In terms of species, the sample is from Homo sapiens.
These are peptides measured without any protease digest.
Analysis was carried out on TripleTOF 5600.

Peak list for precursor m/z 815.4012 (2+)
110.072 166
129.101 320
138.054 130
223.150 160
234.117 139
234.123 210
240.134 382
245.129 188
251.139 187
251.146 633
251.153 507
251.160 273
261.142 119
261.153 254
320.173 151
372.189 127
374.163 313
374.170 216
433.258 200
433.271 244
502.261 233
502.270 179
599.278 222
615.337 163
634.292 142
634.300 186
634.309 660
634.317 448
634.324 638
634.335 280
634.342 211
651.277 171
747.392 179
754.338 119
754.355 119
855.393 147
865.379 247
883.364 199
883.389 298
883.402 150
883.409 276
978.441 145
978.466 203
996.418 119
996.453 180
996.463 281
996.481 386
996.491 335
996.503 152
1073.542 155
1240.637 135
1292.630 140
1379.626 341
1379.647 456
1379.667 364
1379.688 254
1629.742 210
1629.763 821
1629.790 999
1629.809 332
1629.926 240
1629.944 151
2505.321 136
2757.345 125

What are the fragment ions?
y2 +KN = 261.153 | y5 +PFE = 634.317 | y6 +I = 747.392 | y10 = 1292.630 | y11 +S = 1379.647 | b2 +LH = 251.153 | b6 = 754.355 | b7 +E = 883.389 | b8 +I = 996.481 | y3-H2O = 372.189 | b3-H2O = 320.173 | b7-H2O = 865.379 | b8-H2O = 978.466 | a7 = 855.393 | precursor = 1629.790 | int. PFE = 374.170 | H immonium = 110.072

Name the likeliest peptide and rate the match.
LHSETWEIPFEKN 99%

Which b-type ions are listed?
b2, b6, b7 and b8.